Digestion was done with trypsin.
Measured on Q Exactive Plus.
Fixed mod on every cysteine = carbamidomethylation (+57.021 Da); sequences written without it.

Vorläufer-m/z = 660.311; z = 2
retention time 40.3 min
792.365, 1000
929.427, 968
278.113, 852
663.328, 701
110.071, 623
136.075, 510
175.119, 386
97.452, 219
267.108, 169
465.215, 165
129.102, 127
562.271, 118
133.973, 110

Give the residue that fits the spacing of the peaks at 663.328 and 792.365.
For a gap of 129.037, the match is glutamate (E), with residue mass 129.043.

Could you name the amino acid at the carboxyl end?
R, arginine.

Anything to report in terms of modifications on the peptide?
No.

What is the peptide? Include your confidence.
YNIHETCVQR (very high)

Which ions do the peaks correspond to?
175.119: y1 | 562.271: y4 | 663.328: y5 | 792.365: y6 | 929.427: y7 | 465.215: y7++ | 278.113: b2 | 267.108: int HE | 110.071: H immonium | 136.075: Y immonium

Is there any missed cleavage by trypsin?
The peptide contains none.